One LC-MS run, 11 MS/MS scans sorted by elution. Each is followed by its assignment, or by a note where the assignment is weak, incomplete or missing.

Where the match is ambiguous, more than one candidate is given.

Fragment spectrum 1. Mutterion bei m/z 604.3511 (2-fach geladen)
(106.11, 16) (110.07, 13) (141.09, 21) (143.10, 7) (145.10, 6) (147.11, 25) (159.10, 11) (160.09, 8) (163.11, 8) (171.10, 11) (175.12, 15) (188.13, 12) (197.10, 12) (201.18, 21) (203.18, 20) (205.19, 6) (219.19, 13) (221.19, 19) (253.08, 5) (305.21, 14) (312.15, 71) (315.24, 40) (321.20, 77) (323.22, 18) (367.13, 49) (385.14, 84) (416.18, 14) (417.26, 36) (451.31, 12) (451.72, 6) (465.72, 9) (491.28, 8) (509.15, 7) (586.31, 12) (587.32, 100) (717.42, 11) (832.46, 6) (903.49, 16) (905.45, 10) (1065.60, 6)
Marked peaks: 175.12 (y1), 491.28 (b2), 717.42 (y7), 832.46 (y8)
Possible identities:
- [+304.2054]-ADTVVVSGR, probability 0.55

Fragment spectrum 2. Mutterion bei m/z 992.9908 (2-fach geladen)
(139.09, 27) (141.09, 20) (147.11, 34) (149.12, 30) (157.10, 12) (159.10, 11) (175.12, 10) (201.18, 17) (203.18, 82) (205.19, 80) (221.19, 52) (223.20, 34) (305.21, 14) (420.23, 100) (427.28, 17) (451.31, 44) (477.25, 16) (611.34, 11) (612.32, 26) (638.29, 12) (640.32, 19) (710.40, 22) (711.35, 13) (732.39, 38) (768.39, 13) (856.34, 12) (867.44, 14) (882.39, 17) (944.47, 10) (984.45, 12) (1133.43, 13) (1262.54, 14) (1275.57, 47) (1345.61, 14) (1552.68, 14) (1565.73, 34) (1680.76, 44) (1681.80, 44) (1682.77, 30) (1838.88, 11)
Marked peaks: 305.21 (tag ion), 420.23 (b1), 451.31 (y1), 477.25 (b2), 611.34 (y2), 612.32 (a3), 640.32 (b3), 710.40 (y3), 711.35 (b4), 768.39 (b5), 867.44 (b6), 944.47 (y5), 984.45 (prec-NH3++), 1275.57 (b10), 1565.73 (y12)
Possible identities:
- [+304.2054]-DGYAGVSSPDVC[+57.0215]K[+304.2054] with a sodium ion in place of a proton (+21.982 Da); the site is not settled, probability 0.90

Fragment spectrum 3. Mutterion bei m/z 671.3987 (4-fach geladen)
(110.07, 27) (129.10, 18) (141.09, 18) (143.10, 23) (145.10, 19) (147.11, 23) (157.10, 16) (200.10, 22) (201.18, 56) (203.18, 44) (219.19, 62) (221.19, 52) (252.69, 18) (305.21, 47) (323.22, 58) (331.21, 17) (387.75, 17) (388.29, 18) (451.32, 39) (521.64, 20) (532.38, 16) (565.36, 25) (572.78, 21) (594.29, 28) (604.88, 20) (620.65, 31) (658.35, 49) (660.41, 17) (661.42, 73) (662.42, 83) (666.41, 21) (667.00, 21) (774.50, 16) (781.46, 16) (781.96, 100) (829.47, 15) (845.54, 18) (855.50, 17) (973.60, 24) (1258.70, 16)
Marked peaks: 200.10 (internal-AQ), 305.21 (tag ion), 331.21 (b3++), 387.75 (b4++), 451.32 (y1), 521.64 (y9+++), 532.38 (b2), 565.36 (y2), 604.88 (y6++), 660.41 (y7-NH3++), 661.42 (b3), 662.42 (y3), 774.50 (b4), 781.96 (y9++), 845.54 (b5), 855.50 (y10++), 973.60 (b6)
Possible identities:
- K[+304.2054]VEIAQFPEQGGK[+304.2054]PNK[+304.2054], probability 0.95
Elemental formula: C100[13C]21H200N31[15N]3O33
Calculated monoisotopic mass: 2681.5633 Da
Explained intensity: 46%
Bonds covered: 10 of 15
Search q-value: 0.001

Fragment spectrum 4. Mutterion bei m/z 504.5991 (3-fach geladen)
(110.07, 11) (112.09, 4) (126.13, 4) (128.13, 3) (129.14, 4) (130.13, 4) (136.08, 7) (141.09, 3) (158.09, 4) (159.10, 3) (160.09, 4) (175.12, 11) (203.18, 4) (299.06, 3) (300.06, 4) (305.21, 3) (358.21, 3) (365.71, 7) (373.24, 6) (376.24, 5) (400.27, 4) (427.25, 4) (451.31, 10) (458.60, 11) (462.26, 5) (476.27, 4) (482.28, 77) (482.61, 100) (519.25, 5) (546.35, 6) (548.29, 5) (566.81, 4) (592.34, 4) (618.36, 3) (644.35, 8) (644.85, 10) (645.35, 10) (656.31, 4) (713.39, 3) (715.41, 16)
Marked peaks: 110.07 (H immonium), 112.09 (R-NH3 immonium), 136.08 (Y immonium), 158.09 (y1-NH3), 175.12 (y1), 519.25 (y4), 546.35 (b3), 656.31 (y5)
Possible identities:
- [+304.2054]-ALGFYHEQSR, probability 0.40
- [+304.2054]-AIGFYHEQSR, probability 0.05
Leucine and isoleucine cannot be told apart here.

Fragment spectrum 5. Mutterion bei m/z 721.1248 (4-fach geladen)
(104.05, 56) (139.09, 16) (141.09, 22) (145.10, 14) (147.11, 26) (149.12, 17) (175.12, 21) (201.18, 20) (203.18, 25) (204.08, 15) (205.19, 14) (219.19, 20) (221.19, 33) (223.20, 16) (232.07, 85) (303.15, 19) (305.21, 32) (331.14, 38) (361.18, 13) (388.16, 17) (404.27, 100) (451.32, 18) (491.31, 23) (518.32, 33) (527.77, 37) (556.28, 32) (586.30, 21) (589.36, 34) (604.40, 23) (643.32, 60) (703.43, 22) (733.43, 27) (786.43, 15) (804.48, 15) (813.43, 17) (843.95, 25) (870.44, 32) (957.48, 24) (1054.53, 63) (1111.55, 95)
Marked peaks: 104.05 (M immonium), 451.32 (y1), 491.31 (b2), 604.40 (b3), 733.43 (b4), 786.43 (y8++), 804.48 (b5)
Possible identities:
- [+304.2054]-SVIEATC[+57.0215]MNGQC[+57.0215]IDK[+304.2054]DK[+304.2054], probability 0.75

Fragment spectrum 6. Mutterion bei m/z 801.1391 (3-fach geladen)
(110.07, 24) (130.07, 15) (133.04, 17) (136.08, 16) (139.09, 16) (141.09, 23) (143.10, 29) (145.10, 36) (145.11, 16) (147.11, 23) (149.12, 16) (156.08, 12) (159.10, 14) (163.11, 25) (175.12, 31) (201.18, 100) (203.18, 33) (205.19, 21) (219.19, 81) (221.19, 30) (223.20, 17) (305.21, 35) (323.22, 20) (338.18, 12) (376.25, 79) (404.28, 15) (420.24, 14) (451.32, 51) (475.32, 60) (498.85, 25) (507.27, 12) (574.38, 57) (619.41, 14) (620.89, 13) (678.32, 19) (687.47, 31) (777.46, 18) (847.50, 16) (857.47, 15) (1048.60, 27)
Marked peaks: 133.04 (C(cam) immonium), 376.25 (b1), 451.32 (y1), 475.32 (b2), 498.85 (y3++), 574.38 (b3), 620.89 (y5++), 687.47 (b4), 777.46 (y8++), 847.50 (b5), 857.47 (y9++)
Possible identities:
- [+304.2054]-AVVIC[+57.0215]PTDEDLK[+304.2054]K[+304.2054] at M+1, probability 0.99
Elemental formula: C85[13C]21H182N25[15N]3O31S
Calculated monoisotopic mass: 2399.3862 Da
Explained intensity: 34%
Bonds covered: 8 of 12
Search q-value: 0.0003

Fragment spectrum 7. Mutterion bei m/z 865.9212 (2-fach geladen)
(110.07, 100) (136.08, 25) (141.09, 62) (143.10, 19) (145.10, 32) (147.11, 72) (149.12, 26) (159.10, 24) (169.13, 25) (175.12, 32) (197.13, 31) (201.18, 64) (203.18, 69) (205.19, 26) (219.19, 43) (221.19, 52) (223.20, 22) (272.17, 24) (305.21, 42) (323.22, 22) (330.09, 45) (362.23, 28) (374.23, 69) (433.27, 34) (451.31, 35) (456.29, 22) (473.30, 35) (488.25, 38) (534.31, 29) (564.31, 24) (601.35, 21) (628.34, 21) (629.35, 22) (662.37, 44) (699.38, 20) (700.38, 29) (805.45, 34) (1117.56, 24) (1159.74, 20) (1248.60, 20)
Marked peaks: 110.07 (H immonium), 433.27 (b1), 564.31 (b2), 1117.56 (b8), 1248.60 (b9)
Possible identities:
- [+304.2054]-QMPENAAAMHPVM, probability 0.35

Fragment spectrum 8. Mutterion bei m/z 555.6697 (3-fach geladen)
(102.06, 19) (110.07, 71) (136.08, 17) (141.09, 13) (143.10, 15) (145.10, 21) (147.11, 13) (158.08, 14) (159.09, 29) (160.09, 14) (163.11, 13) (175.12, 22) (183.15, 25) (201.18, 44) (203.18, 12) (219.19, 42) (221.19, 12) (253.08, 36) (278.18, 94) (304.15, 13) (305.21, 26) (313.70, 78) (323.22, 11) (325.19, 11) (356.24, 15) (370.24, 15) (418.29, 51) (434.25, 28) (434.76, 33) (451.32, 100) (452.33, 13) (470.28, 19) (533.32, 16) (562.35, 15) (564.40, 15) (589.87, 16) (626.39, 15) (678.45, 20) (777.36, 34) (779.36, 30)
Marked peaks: 102.06 (E immonium), 110.07 (H immonium), 278.18 (b2++), 305.21 (tag ion), 313.70 (b3++), 370.24 (b4++), 418.29 (b1), 434.76 (b5++), 451.32 (y1), 470.28 (b6++), 562.35 (y2-NH3), 626.39 (b3)
Possible identities:
- [+304.2054]-IHAIEAFQK[+304.2054], probability 0.99
Elemental formula: C63[13C]14H125N19[15N]2O19
Calculated monoisotopic mass: 1663.9871 Da
Explained intensity: 49%
Bonds covered: 7 of 8
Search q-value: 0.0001
Peptide ends: one end was not made by the enzyme

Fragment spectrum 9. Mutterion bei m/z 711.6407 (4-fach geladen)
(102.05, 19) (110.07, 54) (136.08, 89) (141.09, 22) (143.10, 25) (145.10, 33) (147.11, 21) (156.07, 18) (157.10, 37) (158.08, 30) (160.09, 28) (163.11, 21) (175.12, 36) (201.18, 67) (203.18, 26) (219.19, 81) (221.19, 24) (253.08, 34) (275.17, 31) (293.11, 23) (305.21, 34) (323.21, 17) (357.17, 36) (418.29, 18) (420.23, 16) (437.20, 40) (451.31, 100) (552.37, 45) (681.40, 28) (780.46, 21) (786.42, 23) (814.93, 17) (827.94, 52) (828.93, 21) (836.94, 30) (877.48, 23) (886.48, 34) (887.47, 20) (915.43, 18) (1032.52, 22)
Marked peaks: 102.05 (E immonium), 136.08 (Y immonium), 305.21 (tag ion), 451.31 (y1), 681.40 (y3), 786.42 (b9++), 827.94 (b10-H2O++), 836.94 (b10++), 877.48 (b11-H2O++), 886.48 (b11++)
Possible identities:
- [+304.2054]-SVAGK[+304.2054]EEDFTVYEVETK[+304.2054], probability 0.90
Elemental formula: C106[13C]21H203N28[15N]3O41
Calculated monoisotopic mass: 2842.5368 Da
Explained intensity: 32%
Bonds covered: 5 of 16
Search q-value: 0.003
Peptide ends: one end was not made by the enzyme

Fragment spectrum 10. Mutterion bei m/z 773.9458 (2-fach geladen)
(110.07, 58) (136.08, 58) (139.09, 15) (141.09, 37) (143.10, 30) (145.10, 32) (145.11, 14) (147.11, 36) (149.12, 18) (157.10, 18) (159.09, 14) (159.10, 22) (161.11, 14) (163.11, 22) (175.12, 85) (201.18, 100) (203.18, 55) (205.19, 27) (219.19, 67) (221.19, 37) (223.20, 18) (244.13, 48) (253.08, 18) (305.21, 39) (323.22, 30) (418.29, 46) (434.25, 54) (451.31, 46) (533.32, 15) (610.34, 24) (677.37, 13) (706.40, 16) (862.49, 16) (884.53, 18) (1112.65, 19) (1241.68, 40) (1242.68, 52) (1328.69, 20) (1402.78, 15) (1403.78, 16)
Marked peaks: 175.12 (y1), 434.25 (b1), 533.32 (b2), 884.53 (y9), 1112.65 (y11)
Possible identities:
- [+304.2054]-EVEGANIIGIAR at M+1, probability 0.65

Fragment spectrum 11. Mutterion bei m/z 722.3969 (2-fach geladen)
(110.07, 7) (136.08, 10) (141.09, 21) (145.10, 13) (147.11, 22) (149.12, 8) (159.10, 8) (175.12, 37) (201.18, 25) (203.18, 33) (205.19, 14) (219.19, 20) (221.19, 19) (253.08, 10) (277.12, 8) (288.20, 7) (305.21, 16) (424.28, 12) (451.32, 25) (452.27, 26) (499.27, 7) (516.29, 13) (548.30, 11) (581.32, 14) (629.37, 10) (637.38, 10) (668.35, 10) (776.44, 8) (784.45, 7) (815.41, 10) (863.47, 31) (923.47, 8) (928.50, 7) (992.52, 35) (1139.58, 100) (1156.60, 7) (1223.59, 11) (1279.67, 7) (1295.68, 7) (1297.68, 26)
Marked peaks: 175.12 (y1), 288.20 (y2), 424.28 (a1), 452.27 (b1), 499.27 (y4-NH3), 516.29 (y4), 581.32 (b2), 629.37 (y5), 668.35 (b3), 776.44 (y6), 815.41 (b4), 863.47 (y7), 928.50 (b5), 992.52 (y8), 1139.58 (b7-NH3), 1156.60 (b7)
Possible identities:
- [+304.2054]-FESFINNLR, probability 0.99
Elemental formula: C59[13C]7H102N17[15N]O18
Calculated monoisotopic mass: 1442.7825 Da
Explained intensity: 49%
Bonds covered: 7 of 8
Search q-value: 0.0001
Peptide ends: one end was not made by the enzyme

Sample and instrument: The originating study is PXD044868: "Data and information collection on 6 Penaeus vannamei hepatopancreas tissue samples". This one is from Penaeus vannamei. Recorded for this sample: material: hepatopancreas; treatment: white spot syndrome virus infection; time: 12 h post infection. enzyme=trypsin. Acquired on Q Exactive HF.